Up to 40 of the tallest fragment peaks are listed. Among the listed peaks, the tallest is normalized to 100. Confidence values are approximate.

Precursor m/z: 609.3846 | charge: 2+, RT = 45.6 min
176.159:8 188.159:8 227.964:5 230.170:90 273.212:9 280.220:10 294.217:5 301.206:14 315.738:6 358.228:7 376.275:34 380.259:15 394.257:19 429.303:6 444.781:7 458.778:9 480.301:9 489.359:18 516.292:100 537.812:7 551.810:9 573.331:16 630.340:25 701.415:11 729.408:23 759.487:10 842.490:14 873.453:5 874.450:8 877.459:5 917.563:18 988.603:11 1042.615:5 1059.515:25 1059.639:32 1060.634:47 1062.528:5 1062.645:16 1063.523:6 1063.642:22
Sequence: [+229.1629]-AGTGNVLK[+229.1629]
Posterior probability: 99%
Formula: C48[13C]8H98N12[15N]2O15
Calculated mass: 1216.7545 Da
Precursor error: +0.1 ppm
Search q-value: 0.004
Neutral mass: 1216.755 Da
Cleavage: one end was not made by the enzyme
Fragment ions: 230.170 (tag ion); 273.212 (a1); 301.206 (b1); 358.228 (b2); 376.275 (y1); 489.359 (y2); 516.292 (b4); 630.340 (b5); 701.415 (a6); 729.408 (b6); 759.487 (y5); 842.490 (b7); 917.563 (y7)

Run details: Organism of origin: Drosophila melanogaster. Experimental condition: material: embryos; time: 18-24 h after egg laying; extract: anti-HA immunoprecipitation; mixed conditions: BRWD3-HA IP and Oregon-R control IP, 3 replicates each. The digest was prepared with trypsin. For these measurements the instrument was Orbitrap Fusion and fragmentation was done by HCD.